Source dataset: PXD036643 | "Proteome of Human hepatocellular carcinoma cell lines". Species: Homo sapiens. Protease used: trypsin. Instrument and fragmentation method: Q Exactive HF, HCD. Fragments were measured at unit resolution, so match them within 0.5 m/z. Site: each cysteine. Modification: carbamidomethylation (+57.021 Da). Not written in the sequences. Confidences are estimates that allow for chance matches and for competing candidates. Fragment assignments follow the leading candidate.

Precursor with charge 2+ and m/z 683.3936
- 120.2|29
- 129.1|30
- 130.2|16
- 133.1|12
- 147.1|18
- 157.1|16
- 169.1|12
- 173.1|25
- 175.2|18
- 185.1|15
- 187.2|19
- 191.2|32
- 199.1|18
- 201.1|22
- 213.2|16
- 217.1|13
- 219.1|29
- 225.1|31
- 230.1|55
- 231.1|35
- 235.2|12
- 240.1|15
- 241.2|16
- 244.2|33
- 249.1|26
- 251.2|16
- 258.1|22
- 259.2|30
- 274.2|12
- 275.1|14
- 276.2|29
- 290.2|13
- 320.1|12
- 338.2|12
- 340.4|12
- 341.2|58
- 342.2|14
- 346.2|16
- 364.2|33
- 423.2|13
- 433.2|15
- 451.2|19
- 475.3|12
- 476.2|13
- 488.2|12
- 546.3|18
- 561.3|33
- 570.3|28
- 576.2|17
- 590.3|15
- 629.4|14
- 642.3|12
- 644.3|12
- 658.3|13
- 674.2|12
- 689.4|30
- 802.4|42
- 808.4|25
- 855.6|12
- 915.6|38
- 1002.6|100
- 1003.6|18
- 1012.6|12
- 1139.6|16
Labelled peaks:
175.2: y1 +R
276.2: y2 +T
576.2: y5 +NGE
689.4: y6 +L
802.4: y7 +L
915.6: y8 +I
1002.6: y9 +S
1139.6: y10 +H
570.3: y10++
364.2: b3 +ILH
451.2: b4 +S
157.1: y1-H2O
259.2: y2-NH3
561.3: y10-H2O++
346.2: b3-H2O
433.2: b4-H2O
546.3: b5-H2O
199.1: a2
1003.6: y9 iso1
Plausible peptides:
1. ILHSILLNGETR [very strong]
Formula: C60H104N18O18
Calculated mass: 1364.7776 Da
Precursor mass error: -3.6 ppm
Explained intensity: 38%
Bonds covered: 8 of 11
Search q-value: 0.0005
Organism: Homo sapiens
Measured neutral mass: 1364.773 Da
Order taken from the database: N8-E10